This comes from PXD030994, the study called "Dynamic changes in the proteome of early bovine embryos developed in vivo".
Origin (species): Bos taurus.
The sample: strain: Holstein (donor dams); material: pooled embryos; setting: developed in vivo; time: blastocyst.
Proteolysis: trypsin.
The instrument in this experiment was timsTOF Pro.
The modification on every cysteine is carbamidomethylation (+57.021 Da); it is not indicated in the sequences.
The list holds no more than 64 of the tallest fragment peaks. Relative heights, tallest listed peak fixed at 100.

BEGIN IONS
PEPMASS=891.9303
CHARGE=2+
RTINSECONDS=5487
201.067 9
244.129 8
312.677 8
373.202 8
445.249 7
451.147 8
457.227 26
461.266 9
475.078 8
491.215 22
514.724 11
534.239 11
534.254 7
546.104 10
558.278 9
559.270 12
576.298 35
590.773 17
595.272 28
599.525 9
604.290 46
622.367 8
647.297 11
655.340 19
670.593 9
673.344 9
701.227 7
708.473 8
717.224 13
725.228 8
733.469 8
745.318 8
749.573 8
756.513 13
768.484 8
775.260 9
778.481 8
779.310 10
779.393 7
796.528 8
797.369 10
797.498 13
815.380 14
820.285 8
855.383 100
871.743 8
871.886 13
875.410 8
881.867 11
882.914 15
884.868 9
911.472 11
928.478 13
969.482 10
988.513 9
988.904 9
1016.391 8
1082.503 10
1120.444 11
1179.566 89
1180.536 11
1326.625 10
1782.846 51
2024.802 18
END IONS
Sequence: LDLDFPNLPYLM[Dioxidation]DGK, speculative
Observed mass: 1781.846 Da
Identified fragments: b4 (457.227) | a5 (576.298) | y5 (595.272) | b5 (604.290) | b7-H2O (797.369) | b7 (815.380) | y7 (855.383) | precursor-H2O^2 (882.914) | b8 (928.478) | y9 (1082.503) | y10 (1179.566) | y11 (1326.625) | precursor (1782.846)